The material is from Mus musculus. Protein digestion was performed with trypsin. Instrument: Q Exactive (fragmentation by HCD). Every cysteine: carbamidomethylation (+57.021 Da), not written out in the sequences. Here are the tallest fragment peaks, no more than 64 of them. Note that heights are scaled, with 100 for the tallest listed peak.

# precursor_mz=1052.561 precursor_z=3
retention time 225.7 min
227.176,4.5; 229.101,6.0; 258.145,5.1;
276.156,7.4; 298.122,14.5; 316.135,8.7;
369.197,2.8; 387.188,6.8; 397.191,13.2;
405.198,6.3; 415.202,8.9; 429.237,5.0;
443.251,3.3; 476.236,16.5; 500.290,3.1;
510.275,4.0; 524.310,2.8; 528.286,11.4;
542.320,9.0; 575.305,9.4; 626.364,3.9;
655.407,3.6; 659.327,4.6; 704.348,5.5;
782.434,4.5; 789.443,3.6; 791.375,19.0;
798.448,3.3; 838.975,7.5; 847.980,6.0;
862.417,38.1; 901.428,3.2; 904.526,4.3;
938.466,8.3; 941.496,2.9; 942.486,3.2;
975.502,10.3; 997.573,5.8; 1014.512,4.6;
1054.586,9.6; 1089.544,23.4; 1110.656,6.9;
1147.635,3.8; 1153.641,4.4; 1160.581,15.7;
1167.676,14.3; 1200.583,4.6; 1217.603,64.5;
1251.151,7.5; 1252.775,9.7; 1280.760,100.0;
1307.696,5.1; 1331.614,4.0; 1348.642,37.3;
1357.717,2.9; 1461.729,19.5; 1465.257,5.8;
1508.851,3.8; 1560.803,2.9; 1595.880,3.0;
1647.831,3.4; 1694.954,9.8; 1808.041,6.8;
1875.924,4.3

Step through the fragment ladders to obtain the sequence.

Neutral mass 3154.661 Da (precursor m/z 1052.561, 3+).

y series, read from the C-terminus, beginning at water plus a proton (19.018):
y2 276.156: +257.138 = a gap that may be E + K, or R + T (this step gives no order)
y3 405.198: +129.042 = E
y4 476.236: +71.038 = A
y5 575.305: +99.069 = V
y6 704.348: +129.043 = E
y7 791.375: +87.027 = S
y8 862.417: +71.042 = A
y9 975.502: +113.085 = L/I
y10 1089.544: +114.042 = N
y11 1160.581: +71.037 = A
y12 1217.603: +57.022 = G
y13 1348.642: +131.039 = M
y14 1461.729: +113.087 = L/I
y15 1560.803: +99.074 = V
y16 1647.831: +87.028 = S
y18 1875.924: +228.093 = a gap that may be D + L/I, or E + V, or M + P, or N + N (this step gives no order)
What is left from the last y ion to MH+: 1279.74 = an open gap

b ladder as read from the N-terminus, with a proton (1.007) as the base:
b2 227.176: +226.169 = a gap consistent with L/I + L/I
b4 443.251: +216.075 = a gap that may be D + T, or E + S (this step gives no order)
b5 542.320: +99.069 = V
b6 655.407: +113.087 = L/I
b 997.573: +342.166 = a gap that may be R + W (this step gives no order)
b 1110.656: +113.083 = L/I
b 1167.676: +57.020 = G
b 1280.760: +113.084 = L/I
b 1508.851: +228.091 = a gap that may be M + P, or N + N (this step gives no order)
b 1595.880: +87.029 = S
b 1694.954: +99.074 = V
b 1808.041: +113.087 = L/I

Partial sequence: [gap 226.169][gap 216.075]VL[gap 342.166]LGL[gap 228.091]SVLMGANLASEVAE[gap 257.138]. L stands for leucine or isoleucine, which have the same mass.

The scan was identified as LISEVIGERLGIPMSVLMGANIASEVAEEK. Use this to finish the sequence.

- LI: calculated 226.168, observed 226.169
- SE: calculated 216.075, observed 216.075
- GER: calculated 342.165, observed 342.166
- PM: calculated 228.093, observed 228.091
- EK: calculated 257.138, observed 257.138
Calculated mass 3154.662 Da; observed 3154.661 Da.

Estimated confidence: firm, 99%
Ions assigned: b2 227.176; internal PM 229.101; y2-H2O 258.145; y2 276.156; internal PMS-H2O 298.122; internal PMS 316.135; y3-H2O 387.188; y3 405.198; internal PMSV 415.202; internal ISEV 429.237; b4 443.251; y4 476.236; b5-H2O 524.310; internal PMSVL 528.286; b5 542.320; y5 575.305; b6 655.407; internal PMSVLM 659.327; y6 704.348; b15-H2O^2 789.443; y7 791.375; b15^2 798.448; b16-H2O^2 838.975; b16^2 847.980; y8 862.417; b17^2 904.526; y18^2 938.466; y9 975.502; b9 997.573; y20-H2O^2 1014.512; y10 1089.544; b10 1110.656; b22^2 1147.635; y11 1160.581; b11 1167.676; y12-NH3 1200.583; y12 1217.603; y24^2 1251.151; b12 1280.760; y25^2 1307.696; y13-NH3 1331.614; y13 1348.642; y14 1461.729; y28^2 1465.257; b14 1508.851; y15 1560.803; b15 1595.880; y16 1647.831; b16 1694.954; b17 1808.041; y18 1875.924